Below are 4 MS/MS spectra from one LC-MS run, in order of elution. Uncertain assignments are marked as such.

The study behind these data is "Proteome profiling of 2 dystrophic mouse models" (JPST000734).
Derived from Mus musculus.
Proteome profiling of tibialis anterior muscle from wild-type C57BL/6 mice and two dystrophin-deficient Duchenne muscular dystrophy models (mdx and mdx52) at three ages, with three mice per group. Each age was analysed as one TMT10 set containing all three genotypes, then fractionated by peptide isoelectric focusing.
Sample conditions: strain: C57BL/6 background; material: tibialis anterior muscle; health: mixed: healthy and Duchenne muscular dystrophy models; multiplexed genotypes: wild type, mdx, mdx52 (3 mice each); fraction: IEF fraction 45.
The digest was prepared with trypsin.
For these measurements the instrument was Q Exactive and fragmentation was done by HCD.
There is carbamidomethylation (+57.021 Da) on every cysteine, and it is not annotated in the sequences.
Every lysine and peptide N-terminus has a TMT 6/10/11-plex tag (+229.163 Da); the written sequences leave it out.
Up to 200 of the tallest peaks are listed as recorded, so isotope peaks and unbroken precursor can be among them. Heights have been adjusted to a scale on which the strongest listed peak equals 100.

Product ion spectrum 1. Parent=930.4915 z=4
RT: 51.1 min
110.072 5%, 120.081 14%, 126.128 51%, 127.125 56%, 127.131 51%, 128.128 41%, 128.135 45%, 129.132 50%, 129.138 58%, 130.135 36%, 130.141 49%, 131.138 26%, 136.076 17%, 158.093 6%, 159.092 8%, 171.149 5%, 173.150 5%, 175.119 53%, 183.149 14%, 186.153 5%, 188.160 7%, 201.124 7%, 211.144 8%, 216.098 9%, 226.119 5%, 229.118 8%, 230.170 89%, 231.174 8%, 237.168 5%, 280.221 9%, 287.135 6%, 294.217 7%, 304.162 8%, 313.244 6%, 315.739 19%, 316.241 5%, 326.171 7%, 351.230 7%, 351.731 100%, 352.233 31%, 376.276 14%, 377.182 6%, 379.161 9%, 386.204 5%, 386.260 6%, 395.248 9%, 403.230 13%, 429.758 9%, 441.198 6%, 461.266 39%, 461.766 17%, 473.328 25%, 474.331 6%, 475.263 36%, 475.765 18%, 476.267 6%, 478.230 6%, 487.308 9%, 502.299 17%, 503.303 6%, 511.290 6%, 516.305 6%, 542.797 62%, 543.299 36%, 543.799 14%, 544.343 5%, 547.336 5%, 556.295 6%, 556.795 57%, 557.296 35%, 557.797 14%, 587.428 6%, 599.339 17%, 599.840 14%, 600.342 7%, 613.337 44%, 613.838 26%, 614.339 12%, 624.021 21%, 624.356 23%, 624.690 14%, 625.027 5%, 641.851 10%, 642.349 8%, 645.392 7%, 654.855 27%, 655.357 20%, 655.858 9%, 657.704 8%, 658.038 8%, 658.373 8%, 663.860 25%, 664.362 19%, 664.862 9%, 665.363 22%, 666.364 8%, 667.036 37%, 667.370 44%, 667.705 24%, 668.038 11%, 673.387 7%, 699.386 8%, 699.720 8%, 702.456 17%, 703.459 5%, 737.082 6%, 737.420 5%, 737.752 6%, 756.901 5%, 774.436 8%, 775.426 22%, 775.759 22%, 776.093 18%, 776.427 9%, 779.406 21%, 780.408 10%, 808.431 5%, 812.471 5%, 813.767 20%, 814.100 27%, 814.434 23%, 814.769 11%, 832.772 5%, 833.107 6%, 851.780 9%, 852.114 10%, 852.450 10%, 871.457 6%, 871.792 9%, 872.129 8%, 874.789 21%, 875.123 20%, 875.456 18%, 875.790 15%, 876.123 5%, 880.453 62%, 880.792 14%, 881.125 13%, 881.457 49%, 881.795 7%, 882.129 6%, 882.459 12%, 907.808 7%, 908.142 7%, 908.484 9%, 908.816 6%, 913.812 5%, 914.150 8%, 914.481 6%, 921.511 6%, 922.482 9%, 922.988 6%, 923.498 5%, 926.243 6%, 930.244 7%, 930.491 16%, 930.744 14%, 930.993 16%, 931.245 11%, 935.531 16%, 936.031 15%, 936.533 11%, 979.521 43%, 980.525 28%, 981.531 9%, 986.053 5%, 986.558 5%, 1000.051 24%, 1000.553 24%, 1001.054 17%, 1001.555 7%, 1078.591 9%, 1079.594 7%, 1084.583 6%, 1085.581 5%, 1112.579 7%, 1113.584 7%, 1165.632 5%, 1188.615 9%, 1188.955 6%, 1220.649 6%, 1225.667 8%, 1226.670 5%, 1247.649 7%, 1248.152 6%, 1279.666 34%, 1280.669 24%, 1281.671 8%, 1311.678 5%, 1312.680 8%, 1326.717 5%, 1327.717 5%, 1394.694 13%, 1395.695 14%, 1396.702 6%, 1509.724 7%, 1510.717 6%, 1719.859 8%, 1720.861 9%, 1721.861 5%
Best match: KDSCYLTWKEPLDDGGSVVTNYVVER at M+1
ID confidence: 0.99
Explained intensity: 77% | Order taken from the database: none
Peak labels:
y1 175.119
y2 304.162
y3 403.230
y4 502.299
y5 665.363
y6 779.406
y7 880.453
y8 979.521
y9 1078.591
y10 1165.632
y12 1279.666
y13 1394.694
y14 1509.724
y16 1719.859
b1 587.428
b1++ 294.217
b2 702.456
b2++ 351.731
b3++ 395.248
b4++ 475.263
b5 1112.579
b5++ 556.795
b6 1225.667
b6++ 613.337
b7 1326.717
b7++ 663.860
b8++ 756.901
b9++ 935.531
b9+++ 624.021
b10++ 1000.051
b10+++ 667.036
b11+++ 699.386
b12+++ 737.082
b13+++ 775.426
b14+++ 813.767
b15+++ 832.772
b16+++ 851.780
b18+++ 913.812
y1-NH3 158.093
y2-NH3 287.135
y3-NH3 386.204
b7-H2O++ 654.855
b17-H2O++ 1311.678
a5 1084.583
precursor++++ 930.244
int(PL-CO) 183.149
int(VT) 201.124
int(PL) 211.144
int(TN) 216.098
int(LD) 229.118
int(PLD) 326.171
int(NYV) 377.182
int(TNY) 379.161
int(PLDD) 441.198
int(VTNY) 478.230
int(KE) 487.308
int(WK) 544.343
int(TWK) 645.392
int(WKE) 673.387
int(TWKE) 774.436
imm Y 136.076
imm W 159.092
whole tag 230.170
reporter ion 126.128
reporter ion 127.125
reporter ion 127.131
reporter ion 128.128
reporter ion 128.135
reporter ion 129.132
reporter ion 129.138
reporter ion 130.135
reporter ion 130.141
reporter ion 131.138
whole tag isotope 231.174
b2++ isotope 352.233
b4++ isotope 475.765
b4++ 2nd isotope 476.267
y4 isotope 503.303
b5++ isotope 557.296
b5++ 2nd isotope 557.797
b6++ isotope 613.838
b6++ 2nd isotope 614.339
b9+++ isotope 624.356
b9+++ 2nd isotope 624.690
b9+++ 3rd isotope 625.027
b7-H2O++ isotope 655.357
b7-H2O++ 2nd isotope 655.858
b7++ isotope 664.362
b7++ 2nd isotope 664.862
y5 isotope 666.364
b10+++ isotope 667.370
b10+++ 2nd isotope 667.705
b10+++ 3rd isotope 668.038
b11+++ isotope 699.720
b2 isotope 703.459
b12+++ isotope 737.420
b12+++ 2nd isotope 737.752
b13+++ isotope 775.759
b13+++ 2nd isotope 776.093
b13+++ 3rd isotope 776.427
y6 isotope 780.408
b14+++ isotope 814.100
b14+++ 2nd isotope 814.434
b14+++ 3rd isotope 814.769
b15+++ isotope 833.107
b16+++ isotope 852.114
b16+++ 2nd isotope 852.450
y7 isotope 881.457
y7 2nd isotope 882.459
b18+++ isotope 914.150
b18+++ 2nd isotope 914.481
precursor++++ isotope 930.491
precursor++++ 2nd isotope 930.744
precursor++++ 3rd isotope 930.993
b9++ isotope 936.031
b9++ 2nd isotope 936.533
y8 isotope 980.525
y8 2nd isotope 981.531
b10++ isotope 1000.553
b10++ 2nd isotope 1001.054
b10++ 3rd isotope 1001.555
y9 isotope 1079.594
a5 isotope 1085.581
b5 isotope 1113.584
b6 isotope 1226.670
y12 isotope 1280.669
y12 2nd isotope 1281.671
b7 isotope 1327.717
y13 isotope 1395.695
y13 2nd isotope 1396.702
y14 isotope 1510.717
y16 isotope 1720.861
y16 2nd isotope 1721.861

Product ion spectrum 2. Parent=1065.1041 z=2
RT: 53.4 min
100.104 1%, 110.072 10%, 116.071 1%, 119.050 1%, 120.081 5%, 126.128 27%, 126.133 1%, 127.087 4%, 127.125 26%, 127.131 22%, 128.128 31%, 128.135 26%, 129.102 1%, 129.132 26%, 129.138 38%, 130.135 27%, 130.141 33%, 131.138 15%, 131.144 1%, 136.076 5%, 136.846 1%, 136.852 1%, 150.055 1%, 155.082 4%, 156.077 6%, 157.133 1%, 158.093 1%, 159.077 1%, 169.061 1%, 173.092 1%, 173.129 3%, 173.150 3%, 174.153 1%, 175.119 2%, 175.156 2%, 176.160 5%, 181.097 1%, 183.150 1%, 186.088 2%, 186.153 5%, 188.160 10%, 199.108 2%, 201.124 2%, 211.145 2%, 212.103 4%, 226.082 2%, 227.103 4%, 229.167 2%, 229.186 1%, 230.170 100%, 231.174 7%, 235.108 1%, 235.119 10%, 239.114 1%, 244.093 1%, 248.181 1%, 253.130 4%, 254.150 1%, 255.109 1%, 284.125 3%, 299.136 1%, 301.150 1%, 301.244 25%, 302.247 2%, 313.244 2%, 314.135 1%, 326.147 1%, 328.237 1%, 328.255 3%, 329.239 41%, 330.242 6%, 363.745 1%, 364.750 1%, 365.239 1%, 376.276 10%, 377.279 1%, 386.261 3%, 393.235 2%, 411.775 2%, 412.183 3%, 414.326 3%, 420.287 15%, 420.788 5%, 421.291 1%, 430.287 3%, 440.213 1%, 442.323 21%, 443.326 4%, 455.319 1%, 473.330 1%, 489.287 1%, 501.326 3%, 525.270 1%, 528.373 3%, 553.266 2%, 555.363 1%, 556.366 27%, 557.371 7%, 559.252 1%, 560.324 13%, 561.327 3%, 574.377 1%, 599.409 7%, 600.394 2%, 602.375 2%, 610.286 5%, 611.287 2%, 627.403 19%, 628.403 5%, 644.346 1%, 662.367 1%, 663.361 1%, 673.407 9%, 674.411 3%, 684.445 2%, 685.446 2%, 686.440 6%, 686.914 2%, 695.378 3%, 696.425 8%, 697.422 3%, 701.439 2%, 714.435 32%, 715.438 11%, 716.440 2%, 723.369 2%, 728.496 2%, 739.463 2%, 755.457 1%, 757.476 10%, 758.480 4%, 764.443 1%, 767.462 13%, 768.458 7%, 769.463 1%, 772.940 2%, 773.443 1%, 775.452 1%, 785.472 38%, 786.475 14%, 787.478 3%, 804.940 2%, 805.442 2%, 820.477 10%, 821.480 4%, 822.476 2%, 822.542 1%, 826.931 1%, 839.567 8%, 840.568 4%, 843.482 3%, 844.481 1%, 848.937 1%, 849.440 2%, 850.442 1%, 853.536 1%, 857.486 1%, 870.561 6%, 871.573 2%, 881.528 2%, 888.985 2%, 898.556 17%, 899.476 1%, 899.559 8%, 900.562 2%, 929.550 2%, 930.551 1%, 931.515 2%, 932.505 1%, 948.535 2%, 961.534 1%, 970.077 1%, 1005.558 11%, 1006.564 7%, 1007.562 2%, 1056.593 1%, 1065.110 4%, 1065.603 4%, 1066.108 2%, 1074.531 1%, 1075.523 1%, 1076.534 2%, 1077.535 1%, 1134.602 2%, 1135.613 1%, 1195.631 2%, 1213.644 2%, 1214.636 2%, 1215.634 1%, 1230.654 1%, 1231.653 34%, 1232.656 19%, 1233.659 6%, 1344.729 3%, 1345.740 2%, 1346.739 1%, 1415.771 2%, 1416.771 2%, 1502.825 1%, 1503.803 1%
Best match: VLNASAIPEGQFID(-h2o)SK
ID confidence: 0.80
Close rivals: VLNASAIPEGQFIDS(-h2o)K (0.10)
These differ only in where the modification sits.
Peak labels (best match):
y1 376.276
y3 560.324
y4 673.407
y5 820.477
y6 948.535
y7 1005.558
y8 1134.602
y9 1231.653
y10 1344.729
y11 1415.771
b1 329.239
b2 442.323
b3 556.366
b4 627.403
b5 714.435
b6 785.472
b7 898.556
y6-NH3 931.515
y9-H2O 1213.644
y9-NH3 1214.636
b5-H2O 696.425
b6-H2O 767.462
b7-NH3 881.528
a1 301.244
a2 414.326
a3 528.373
a4 599.409
a5 686.440
a6 757.476
a7 870.561
precursor-NH3++ 1056.593
precursor++ 1065.110
int(NA-CO) 158.093
int(AS) 159.077
int(IP-CO) 183.150
int(NA) 186.088
int(PE-CO) 199.108
int(IP) 211.145
int(PE) 227.103
int(PEG) 284.125
int(PEGQ) 412.183
int(PEGQF) 559.252
imm F 120.081
whole tag 230.170
reporter ion 126.128
reporter ion 126.133
reporter ion 127.125
reporter ion 127.131
reporter ion 128.128
reporter ion 128.135
reporter ion 129.132
reporter ion 129.138
reporter ion 130.135
reporter ion 130.141
reporter ion 131.138
reporter ion 131.144
whole tag isotope 231.174
a1 isotope 302.247
b1 isotope 330.242
y1 isotope 377.279
b2 isotope 443.326
b3 isotope 557.371
y3 isotope 561.327
b4 isotope 628.403
y4 isotope 674.411
b5-H2O isotope 697.422
b5 isotope 715.438
b5 2nd isotope 716.440
a6 isotope 758.480
b6 isotope 786.475
b6 2nd isotope 787.478
y5 isotope 821.480
y5 2nd isotope 822.476
b7 isotope 899.559
b7 2nd isotope 900.562
y7 isotope 1006.564
y7 2nd isotope 1007.562
precursor++ isotope 1065.603
precursor++ 2nd isotope 1066.108
y8 isotope 1135.613
y9-NH3 isotope 1215.634
y9 isotope 1232.656
y9 2nd isotope 1233.659
y10 isotope 1345.740
y10 2nd isotope 1346.739
y11 isotope 1416.771

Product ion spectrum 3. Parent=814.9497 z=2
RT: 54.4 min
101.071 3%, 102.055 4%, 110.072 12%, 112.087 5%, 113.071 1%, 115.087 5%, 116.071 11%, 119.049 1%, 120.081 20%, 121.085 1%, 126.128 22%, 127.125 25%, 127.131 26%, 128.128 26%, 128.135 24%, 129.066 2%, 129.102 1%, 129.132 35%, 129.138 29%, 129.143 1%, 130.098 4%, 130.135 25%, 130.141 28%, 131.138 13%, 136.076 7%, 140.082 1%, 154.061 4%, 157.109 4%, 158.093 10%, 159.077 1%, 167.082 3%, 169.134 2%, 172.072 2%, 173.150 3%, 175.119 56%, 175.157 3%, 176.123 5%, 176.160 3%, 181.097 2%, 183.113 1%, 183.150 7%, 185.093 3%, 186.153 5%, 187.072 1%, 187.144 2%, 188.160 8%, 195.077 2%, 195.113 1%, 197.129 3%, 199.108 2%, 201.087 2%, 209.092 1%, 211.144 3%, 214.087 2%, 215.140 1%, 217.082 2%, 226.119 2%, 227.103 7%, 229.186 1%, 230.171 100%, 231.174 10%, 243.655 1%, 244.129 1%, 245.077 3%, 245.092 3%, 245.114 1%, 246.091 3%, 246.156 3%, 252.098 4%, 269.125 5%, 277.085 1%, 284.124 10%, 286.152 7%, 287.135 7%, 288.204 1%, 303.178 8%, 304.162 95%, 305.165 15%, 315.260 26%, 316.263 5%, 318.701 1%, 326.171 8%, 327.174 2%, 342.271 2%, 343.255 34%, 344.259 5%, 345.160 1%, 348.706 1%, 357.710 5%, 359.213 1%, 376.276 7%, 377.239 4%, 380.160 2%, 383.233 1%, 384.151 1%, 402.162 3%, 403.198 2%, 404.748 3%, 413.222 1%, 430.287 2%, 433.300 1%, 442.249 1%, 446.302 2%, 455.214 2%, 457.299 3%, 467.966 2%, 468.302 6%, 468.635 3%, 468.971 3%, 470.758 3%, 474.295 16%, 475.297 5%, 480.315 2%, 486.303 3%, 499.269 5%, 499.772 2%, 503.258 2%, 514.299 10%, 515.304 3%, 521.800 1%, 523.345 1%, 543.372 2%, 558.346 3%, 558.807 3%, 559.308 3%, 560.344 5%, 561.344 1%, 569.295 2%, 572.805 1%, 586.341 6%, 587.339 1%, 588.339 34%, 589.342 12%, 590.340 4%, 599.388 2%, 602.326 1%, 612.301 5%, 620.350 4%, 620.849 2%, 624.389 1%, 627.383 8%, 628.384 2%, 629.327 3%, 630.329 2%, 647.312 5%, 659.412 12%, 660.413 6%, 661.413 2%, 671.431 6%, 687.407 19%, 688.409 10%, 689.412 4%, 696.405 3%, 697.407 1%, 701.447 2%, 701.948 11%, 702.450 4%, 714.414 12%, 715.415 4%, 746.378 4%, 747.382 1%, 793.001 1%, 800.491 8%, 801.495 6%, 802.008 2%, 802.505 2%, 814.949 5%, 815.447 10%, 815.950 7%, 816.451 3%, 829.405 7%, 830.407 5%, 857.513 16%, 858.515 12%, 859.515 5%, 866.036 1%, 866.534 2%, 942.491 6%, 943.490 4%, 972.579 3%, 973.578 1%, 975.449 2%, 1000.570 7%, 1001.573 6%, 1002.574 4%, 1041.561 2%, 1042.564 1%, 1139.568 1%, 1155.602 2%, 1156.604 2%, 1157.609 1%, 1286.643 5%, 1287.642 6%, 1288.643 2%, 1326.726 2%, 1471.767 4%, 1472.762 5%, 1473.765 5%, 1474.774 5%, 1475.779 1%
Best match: IMNVIGE(me)PIDER
ID confidence: 0.90
Precursor mass error: +2.6 ppm | Explained intensity: 72% | Order taken from the database: P8-D10
Peak labels:
y1 175.119
y2 304.162
y5 629.327
y7 829.405
y8 942.491
y9 1041.561
y10 1155.602
y11 1286.643
b1 343.255
b2 474.295
b3 588.339
b4 687.407
b5 800.491
b6 857.513
b7 1000.570
y1-H2O 157.109
y1-NH3 158.093
y2-H2O 286.152
y2-NH3 287.135
y3-NH3 402.162
y5-NH3 612.301
y10-H2O++ 569.295
a1 315.260
a2 446.302
a3 560.344
a4 659.412
a7 972.579
precursor++ 814.949
int(PI-CO) 183.150
int(GE(me)) 201.087
int(PI) 211.144
int(DE-CO) 217.082
int(DE) 245.077
int(MN) 246.091
int(PID) 326.171
int(MNV) 345.160
int(PIDE) 455.214
imm E 102.055
imm R-NH3 112.087
whole tag 230.171
reporter ion 126.128
reporter ion 127.125
reporter ion 127.131
reporter ion 128.128
reporter ion 128.135
reporter ion 129.132
reporter ion 129.138
reporter ion 129.143
reporter ion 130.135
reporter ion 130.141
reporter ion 131.138
y1 isotope 176.123
whole tag isotope 231.174
y2 isotope 305.165
a1 isotope 316.263
int(PID) isotope 327.174
b1 isotope 344.259
b2 isotope 475.297
a3 isotope 561.344
b3 isotope 589.342
b3 2nd isotope 590.340
y5 isotope 630.329
a4 isotope 660.413
a4 2nd isotope 661.413
b4 isotope 688.409
b4 2nd isotope 689.412
b5 isotope 801.495
b5 2nd isotope 802.505
precursor++ isotope 815.447
precursor++ 2nd isotope 815.950
precursor++ 3rd isotope 816.451
y7 isotope 830.407
b6 isotope 858.515
b6 2nd isotope 859.515
y8 isotope 943.490
a7 isotope 973.578
b7 isotope 1001.573
b7 2nd isotope 1002.574
y9 isotope 1042.564
y10 isotope 1156.604
y10 2nd isotope 1157.609
y11 isotope 1287.642
y11 2nd isotope 1288.643

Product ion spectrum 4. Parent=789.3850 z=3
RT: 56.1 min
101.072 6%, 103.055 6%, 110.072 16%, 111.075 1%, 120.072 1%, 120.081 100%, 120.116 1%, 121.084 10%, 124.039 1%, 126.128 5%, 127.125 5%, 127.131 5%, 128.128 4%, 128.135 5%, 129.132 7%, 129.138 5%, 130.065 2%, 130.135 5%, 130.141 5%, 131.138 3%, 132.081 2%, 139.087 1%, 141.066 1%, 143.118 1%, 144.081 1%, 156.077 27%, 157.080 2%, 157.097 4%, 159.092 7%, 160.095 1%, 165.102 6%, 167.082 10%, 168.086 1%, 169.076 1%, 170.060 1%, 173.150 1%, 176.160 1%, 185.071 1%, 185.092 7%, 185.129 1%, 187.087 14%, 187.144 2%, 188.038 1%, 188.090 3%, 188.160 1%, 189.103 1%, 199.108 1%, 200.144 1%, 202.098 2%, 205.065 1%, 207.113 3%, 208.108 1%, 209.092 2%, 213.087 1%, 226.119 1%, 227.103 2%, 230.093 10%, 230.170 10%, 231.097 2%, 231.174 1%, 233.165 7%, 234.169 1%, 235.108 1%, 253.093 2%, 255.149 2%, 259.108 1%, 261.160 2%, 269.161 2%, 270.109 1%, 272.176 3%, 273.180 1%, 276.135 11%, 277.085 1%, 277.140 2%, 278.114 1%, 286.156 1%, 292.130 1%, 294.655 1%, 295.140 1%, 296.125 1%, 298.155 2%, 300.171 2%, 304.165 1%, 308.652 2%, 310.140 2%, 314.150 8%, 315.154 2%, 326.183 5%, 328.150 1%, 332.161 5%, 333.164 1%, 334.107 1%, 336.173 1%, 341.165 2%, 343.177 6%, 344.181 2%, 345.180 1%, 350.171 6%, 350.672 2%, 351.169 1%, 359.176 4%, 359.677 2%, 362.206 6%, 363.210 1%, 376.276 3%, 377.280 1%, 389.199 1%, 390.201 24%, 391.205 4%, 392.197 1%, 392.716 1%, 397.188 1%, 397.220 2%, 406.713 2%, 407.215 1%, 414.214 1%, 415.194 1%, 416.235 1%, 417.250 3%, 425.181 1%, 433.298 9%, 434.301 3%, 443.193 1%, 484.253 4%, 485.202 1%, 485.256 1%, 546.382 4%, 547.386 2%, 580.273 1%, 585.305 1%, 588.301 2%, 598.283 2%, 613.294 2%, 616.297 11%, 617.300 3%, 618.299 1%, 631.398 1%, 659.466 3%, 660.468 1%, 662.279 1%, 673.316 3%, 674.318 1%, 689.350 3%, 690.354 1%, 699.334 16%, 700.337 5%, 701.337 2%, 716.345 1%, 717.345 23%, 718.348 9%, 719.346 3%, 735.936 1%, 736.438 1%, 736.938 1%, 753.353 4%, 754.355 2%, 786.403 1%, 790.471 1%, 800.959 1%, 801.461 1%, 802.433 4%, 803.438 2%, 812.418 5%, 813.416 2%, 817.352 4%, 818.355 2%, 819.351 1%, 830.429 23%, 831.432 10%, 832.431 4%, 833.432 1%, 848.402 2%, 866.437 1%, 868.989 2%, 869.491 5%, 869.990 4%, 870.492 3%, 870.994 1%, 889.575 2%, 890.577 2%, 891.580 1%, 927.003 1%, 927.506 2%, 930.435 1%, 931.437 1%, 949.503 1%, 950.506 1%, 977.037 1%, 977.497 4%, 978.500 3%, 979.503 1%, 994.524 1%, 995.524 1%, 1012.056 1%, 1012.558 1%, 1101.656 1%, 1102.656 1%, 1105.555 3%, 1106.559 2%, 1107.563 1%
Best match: CPETLFQPSFIGM(ox)ESAGIH
ID confidence: 0.99
Precursor mass error: +2.0 ppm | Explained intensity: 72% | Order taken from the database: P2-E3, P8-F10, G12-M13
Peak labels:
y1 156.077
y2 269.161
y3 326.183
y4 397.220
y5 484.253
y6 613.294
y8 817.352
y9 930.435
b1 390.201
b3 616.297
b4 717.345
b5 830.429
b6 977.497
b7 1105.555
y8-CH4SO 753.353
y9-CH4SO 866.437
b3-H2O 598.283
b4-H2O 699.334
b5-H2O 812.418
a1 362.206
a3 588.301
a4 689.350
a5 802.433
a6 949.503
int(PS-CO) 157.097
int(PS-H2O) 167.082
int(PS) 185.092
int(PE-CO) 199.108
int(GM(ox)) 205.065
int(SF-CO) 207.113
int(PE-H2O) 209.092
int(ET-H2O) 213.087
int(QP) 226.119
int(PE) 227.103
int(ET) 231.097
int(LF-CO) 233.165
int(SF) 235.108
int(LF) 261.160
int(FQ) 276.135
int(M(ox)E) 277.085
int(PET-H2O) 310.140
int(PSF-H2O) 314.150
int(PET) 328.150
int(PSF) 332.161
int(GM(ox)E) 334.107
int(ETL) 344.181
imm Q 101.072
imm H 110.072
imm F 120.081
whole tag 230.170
reporter ion 126.128
reporter ion 127.125
reporter ion 127.131
reporter ion 128.128
reporter ion 128.135
reporter ion 129.132
reporter ion 129.138
reporter ion 130.135
reporter ion 130.141
reporter ion 131.138
imm H isotope 111.075
imm F isotope 121.084
y1 isotope 157.080
int(PS-H2O) isotope 168.086
whole tag isotope 231.174
int(LF-CO) isotope 234.169
int(FQ) isotope 277.140
int(PSF-H2O) isotope 315.154
int(PSF) isotope 333.164
a1 isotope 363.210
b1 isotope 391.205
y5 isotope 485.256
b3 isotope 617.300
b3 2nd isotope 618.299
a4 isotope 690.354
b4-H2O isotope 700.337
b4-H2O 2nd isotope 701.337
b4 isotope 718.348
b4 2nd isotope 719.346
y8-CH4SO isotope 754.355
a5 isotope 803.438
b5-H2O isotope 813.416
y8 isotope 818.355
y8 2nd isotope 819.351
b5 isotope 831.432
b5 2nd isotope 832.431
b5 3rd isotope 833.432
y9 isotope 931.437
a6 isotope 950.506
b6 isotope 978.500
b6 2nd isotope 979.503
b7 isotope 1106.559
b7 2nd isotope 1107.563